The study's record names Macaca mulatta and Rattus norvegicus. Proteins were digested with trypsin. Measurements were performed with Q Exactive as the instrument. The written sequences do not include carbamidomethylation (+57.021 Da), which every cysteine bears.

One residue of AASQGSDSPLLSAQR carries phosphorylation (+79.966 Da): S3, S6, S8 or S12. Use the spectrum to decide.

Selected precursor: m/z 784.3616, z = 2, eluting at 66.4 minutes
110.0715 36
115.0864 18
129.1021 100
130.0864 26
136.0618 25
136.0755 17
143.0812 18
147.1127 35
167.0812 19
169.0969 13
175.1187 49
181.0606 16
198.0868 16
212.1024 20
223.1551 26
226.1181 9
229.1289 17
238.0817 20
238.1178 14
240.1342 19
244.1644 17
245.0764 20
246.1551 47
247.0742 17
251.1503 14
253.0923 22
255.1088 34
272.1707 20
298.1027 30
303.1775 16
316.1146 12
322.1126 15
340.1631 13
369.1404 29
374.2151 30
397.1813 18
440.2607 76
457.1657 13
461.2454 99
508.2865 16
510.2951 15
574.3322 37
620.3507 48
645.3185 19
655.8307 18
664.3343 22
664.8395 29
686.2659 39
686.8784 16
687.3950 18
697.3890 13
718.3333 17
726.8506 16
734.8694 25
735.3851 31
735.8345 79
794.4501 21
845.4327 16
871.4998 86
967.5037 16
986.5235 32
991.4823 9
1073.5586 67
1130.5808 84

S3 is the site: AAS[Phospho]QGSDSPLLSAQR. Looking at y10 at 1073.5586 and y11 at 1130.5808, the match is with S3, not with S6. Ion(s) y8 at 871.4998, y10 at 1073.5586 and y11 at 1130.5808: match for S3, no match for S8. S3 fits y4 at 461.2454, y8 at 871.4998 and y11 at 1130.5808; the alternative, S12, fails to.

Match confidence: very high, 99%
Fragment matches:
115.0864  a2
143.0812  b2
175.1187  y1
212.1024  b3-H3PO4
303.1775  y2
340.1631  b4-H3PO4
374.2151  y3
397.1813  b5-H3PO4
461.2454  y4
574.3322  y5
664.3343  y13-H3PO4++
664.8395  y13-H3PO4++ iso1
871.4998  y8
986.5235  y9
1073.5586  y10
1130.5808  y11